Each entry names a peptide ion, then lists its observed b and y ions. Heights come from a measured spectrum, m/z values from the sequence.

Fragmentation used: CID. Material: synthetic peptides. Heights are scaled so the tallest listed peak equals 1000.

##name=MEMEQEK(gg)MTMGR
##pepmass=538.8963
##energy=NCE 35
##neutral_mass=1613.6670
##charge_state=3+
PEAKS
175.1190, 20 [y1]
232.1404, 90 [y2]
232.6179, 140 [y4++]
261.0904, 280 [b2]
298.1382, 30 [y5++]
363.1809, 180 [y3]
392.1308, 90 [b3]
419.2071, 190 [y6++]
464.2286, 450 [y4]
483.7284, 60 [y7++]
510.7099, 250 [b7++]
521.1735, 180 [b4]
547.7577, 30 [y8++]
576.2301, 50 [b8++]
595.2690, 420 [y5]
612.2790, 130 [y9++]
626.7540, 30 [b9++]
649.2320, 90 [b5]
677.7993, 1000 [y10++]
692.2742, 40 [b10++]
720.7849, 20 [b11++]
742.3206, 580 [y11++]
778.2746, 100 [b6]
837.4070, 30 [y6]
966.4495, 10 [y7]
1020.4125, 30 [b7]
END

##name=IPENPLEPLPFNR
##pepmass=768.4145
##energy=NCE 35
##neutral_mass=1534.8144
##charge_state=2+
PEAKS
340.1867, 60 [b3]
436.2303, 20 [y3]
454.2296, 130 [b4]
533.2831, 310 [y4]
541.8033, 20 [y9++]
551.2824, 40 [b5]
598.8248, 40 [y10++]
646.3671, 30 [y5]
663.3461, 60 [y11++]
664.3665, 90 [b6]
711.8724, 440 [y12++]
743.4199, 1000 [y6]
793.4091, 190 [b7]
872.4625, 200 [y7]
890.4618, 30 [b8]
985.5466, 70 [y8]
1003.5459, 110 [b9]
1082.5994, 550 [y9]
1196.6422, 110 [y10]
1325.6848, 60 [y11]
END

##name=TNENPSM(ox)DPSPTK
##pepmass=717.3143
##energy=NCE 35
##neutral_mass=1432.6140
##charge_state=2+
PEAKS
216.0979, 80 [b2]
345.2133, 200 [y3]
432.2453, 20 [y4]
459.1834, 240 [b4]
488.2262, 90 [y9++]
529.2980, 510 [y5]
556.2361, 20 [b5]
609.7690, 130 [y11++]
643.2682, 20 [b6]
644.3250, 190 [y6]
666.7905, 30 [y12++]
790.3036, 60 [b7]
791.3604, 70 [y7]
878.3924, 60 [y8]
905.3306, 340 [b8]
975.4452, 1000 [y9]
1089.4882, 400 [y10]
1218.5306, 140 [y11]
1287.5157, 30 [b12]
END

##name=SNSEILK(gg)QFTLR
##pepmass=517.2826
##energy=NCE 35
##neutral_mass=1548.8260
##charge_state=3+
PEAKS
175.1190, 60 [y1]
202.0822, 190 [b2]
268.6632, 40 [y4++]
288.2030, 100 [y2]
289.1143, 60 [b3]
332.6925, 130 [y5++]
389.2507, 470 [y3]
418.1569, 100 [b4]
443.7351, 190 [b7++]
453.7614, 650 [y6++]
507.7644, 150 [b8++]
510.3035, 310 [y7++]
531.2409, 90 [b5]
536.3191, 580 [y4]
566.8455, 180 [y8++]
581.2986, 130 [b9++]
631.8224, 290 [b10++]
644.3250, 220 [b6]
664.3777, 490 [y5]
674.8828, 1000 [y10++]
688.3644, 20 [b11++]
731.9042, 60 [y11++]
886.4629, 50 [b7]
END

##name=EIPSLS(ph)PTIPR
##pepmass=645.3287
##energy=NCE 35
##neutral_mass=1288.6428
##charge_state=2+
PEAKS
243.1339, 20 [b2]
272.1717, 100 [y2]
385.2558, 20 [y3]
427.2187, 80 [b4]
475.7390, 60 [y8++]
486.3035, 30 [y4]
524.2654, 1000 [y9++]
540.3028, 270 [b5]
580.8074, 30 [y10++]
583.3562, 50 [y5]
750.3546, 40 [y6]
863.4387, 20 [y7]
950.4707, 10 [y8]
1018.4857, 20 [b9]
1047.5234, 50 [y9]
END

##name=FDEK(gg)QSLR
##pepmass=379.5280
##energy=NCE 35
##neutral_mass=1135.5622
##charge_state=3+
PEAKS
175.1190, 380 [y1]
188.1212, 30 [y3++]
252.1505, 130 [y4++]
263.1026, 460 [b2]
288.2030, 290 [y2]
317.6452, 700 [b4++]
373.2194, 390 [y5++]
375.2350, 360 [y3]
392.1452, 140 [b3]
425.1905, 100 [b6++]
437.7407, 220 [y6++]
481.7325, 20 [b7++]
495.2542, 290 [y7++]
503.2936, 1000 [y4]
634.2831, 110 [b4]
762.3417, 10 [b5]
END

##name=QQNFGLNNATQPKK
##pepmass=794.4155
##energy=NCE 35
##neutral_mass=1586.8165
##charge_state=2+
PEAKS
372.2605, 132 [y3]
500.3191, 26 [y4]
601.3668, 53 [y5]
666.3569, 53 [y12++]
672.4039, 26 [y6]
721.3628, 53 [b13++]
730.3862, 53 [y13++]
786.4468, 1000 [y7]
900.4897, 79 [y8]
1070.5953, 132 [y10]
1217.6637, 26 [y11]
1331.7067, 53 [y12]
END

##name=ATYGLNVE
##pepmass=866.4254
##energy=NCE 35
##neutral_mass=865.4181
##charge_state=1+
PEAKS
336.1554, 20 [b3]
361.1718, 20 [y3]
393.1768, 10 [b4]
474.2558, 60 [y4]
506.2609, 130 [b5]
531.2773, 60 [y5]
620.3038, 200 [b6]
694.3406, 260 [y6]
719.3723, 1000 [b7]
795.3883, 40 [y7]
END

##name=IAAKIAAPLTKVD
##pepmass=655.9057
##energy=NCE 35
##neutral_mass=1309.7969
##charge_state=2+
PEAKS
233.1132, 20 [y2]
256.1656, 30 [b3]
284.6945, 10 [b6++]
361.2082, 80 [y3]
368.7394, 150 [b8++]
384.2605, 160 [b4]
407.7371, 50 [y8++]
425.2815, 30 [b9++]
462.2558, 110 [y4]
464.2791, 100 [y9++]
475.8053, 20 [b10++]
497.3446, 320 [b5]
528.3266, 120 [y10++]
539.8528, 140 [b11++]
563.8452, 180 [y11++]
568.3817, 280 [b6]
575.3399, 130 [y5]
589.3870, 1000 [b12++]
599.3637, 110 [y12++]
639.4188, 720 [b7]
672.3926, 340 [y6]
736.4716, 30 [b8]
743.4298, 270 [y7]
814.4669, 410 [y8]
849.5557, 220 [b9]
927.5510, 270 [y9]
950.6033, 340 [b10]
1055.6459, 30 [y10]
1078.6982, 120 [b11]
1126.6830, 30 [y11]
END

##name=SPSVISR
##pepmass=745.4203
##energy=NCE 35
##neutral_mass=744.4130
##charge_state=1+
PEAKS
262.1510, 143 [y2]
272.1241, 143 [b3]
371.1925, 593 [b4]
375.2350, 143 [y3]
474.3035, 297 [y4]
484.2766, 1000 [b5]
561.3355, 956 [y5]
571.3086, 297 [b6]
658.3882, 220 [y6]
END

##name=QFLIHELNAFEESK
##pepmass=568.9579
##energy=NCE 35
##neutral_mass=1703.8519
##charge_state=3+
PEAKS
234.1448, 400 [y2]
320.1843, 133 [b5++]
355.6714, 133 [y6++]
363.1874, 133 [y3]
412.6929, 200 [y7++]
441.2476, 67 [b7++]
492.2300, 667 [y4]
533.7877, 133 [b9++]
602.2856, 667 [y10++]
639.3613, 1000 [b5]
658.8277, 400 [y11++]
710.3356, 600 [y6]
715.3698, 800 [y12++]
736.3644, 133 [b12++]
788.9039, 67 [y13++]
824.3785, 933 [y7]
937.4625, 200 [y8]
1066.5051, 133 [y9]
END

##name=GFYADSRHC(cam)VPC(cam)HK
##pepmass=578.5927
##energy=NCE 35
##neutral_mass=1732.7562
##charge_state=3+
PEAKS
205.0972, 50 [b2]
368.1605, 90 [b3]
400.6807, 20 [y6++]
439.1976, 30 [b4]
467.7119, 50 [b8++]
469.2102, 20 [y7++]
541.2551, 210 [y4]
547.7272, 130 [b9++]
554.2245, 60 [b5]
590.7767, 250 [y9++]
597.2615, 190 [b10++]
640.3235, 90 [y5]
641.2566, 20 [b6]
648.2902, 310 [y10++]
683.8088, 600 [y11++]
725.8032, 50 [b12++]
765.3405, 1000 [y12++]
794.3326, 250 [b13++]
797.3577, 20 [b7]
800.3542, 40 [y6]
934.4166, 30 [b8]
937.4131, 10 [y7]
1193.5156, 10 [b10]
END

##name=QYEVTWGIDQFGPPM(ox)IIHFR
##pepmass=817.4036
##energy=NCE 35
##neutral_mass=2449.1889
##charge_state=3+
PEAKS
292.1292, 10 [b2]
322.1874, 40 [y2]
421.1718, 20 [b3]
459.2463, 150 [y3]
465.2549, 20 [y7++]
513.7813, 280 [y8++]
520.2402, 20 [b4]
542.2921, 170 [y9++]
572.3303, 70 [y4]
615.8262, 90 [y10++]
621.2878, 30 [b5]
679.8555, 120 [y11++]
685.4144, 40 [y5]
737.3690, 280 [y12++]
793.9110, 130 [y13++]
807.3672, 10 [b6]
822.4218, 80 [y14++]
832.4498, 20 [y6]
915.4614, 620 [y15++]
929.5026, 50 [y7]
965.9853, 1000 [y16++]
1015.5195, 300 [y17++]
1026.5553, 130 [y8]
1080.0408, 320 [y18++]
1083.5768, 130 [y9]
1092.4996, 30 [b9]
1161.5724, 10 [y19++]
1230.6453, 40 [y10]
END